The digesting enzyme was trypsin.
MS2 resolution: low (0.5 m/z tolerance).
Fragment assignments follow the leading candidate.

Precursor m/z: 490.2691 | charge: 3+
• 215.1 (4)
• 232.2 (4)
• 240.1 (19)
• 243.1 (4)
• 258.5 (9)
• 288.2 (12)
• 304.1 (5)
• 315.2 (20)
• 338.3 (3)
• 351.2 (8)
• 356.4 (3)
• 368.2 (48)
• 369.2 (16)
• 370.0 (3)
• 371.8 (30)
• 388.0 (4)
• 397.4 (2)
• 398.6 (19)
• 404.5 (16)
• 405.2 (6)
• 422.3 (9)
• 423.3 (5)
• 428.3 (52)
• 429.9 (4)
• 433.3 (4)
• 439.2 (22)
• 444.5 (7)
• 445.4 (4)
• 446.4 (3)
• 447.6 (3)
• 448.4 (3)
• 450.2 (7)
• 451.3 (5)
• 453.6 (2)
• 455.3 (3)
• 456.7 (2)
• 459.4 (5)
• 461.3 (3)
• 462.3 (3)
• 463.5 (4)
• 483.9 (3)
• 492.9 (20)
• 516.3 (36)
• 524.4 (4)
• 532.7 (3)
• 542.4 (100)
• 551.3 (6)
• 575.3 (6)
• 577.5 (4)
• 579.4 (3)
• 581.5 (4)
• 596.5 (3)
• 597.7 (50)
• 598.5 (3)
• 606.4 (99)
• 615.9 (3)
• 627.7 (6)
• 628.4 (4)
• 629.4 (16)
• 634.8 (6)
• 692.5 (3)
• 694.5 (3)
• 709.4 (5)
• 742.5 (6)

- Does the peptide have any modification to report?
  No modifications to list.

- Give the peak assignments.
  m/z 232.2: y2
m/z 516.3: y4
m/z 629.4: y5
m/z 315.2: y5²⁺
m/z 742.5: y6
m/z 371.8: y6²⁺
m/z 428.3: y7²⁺
m/z 492.9: y8²⁺
m/z 542.4: y9²⁺
m/z 606.4: y10²⁺
m/z 240.1: b2-H2O
m/z 368.2: b3-H2O

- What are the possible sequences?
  {"EQQVELLLFHGR": 0.99}

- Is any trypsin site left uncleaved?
  The peptide contains none.

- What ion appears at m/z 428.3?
  What appears at m/z 428.3 is y7²⁺, namely the last 7 residues (LLLFHGR), charge 2+.

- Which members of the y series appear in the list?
  y2, y4, y5, y6, y7, y8, y9 and y10.

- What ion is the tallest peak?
  You are looking at y9²⁺ at m/z 542.4, which corresponds to the last 9 residues (VELLLFHGR), charge 2+.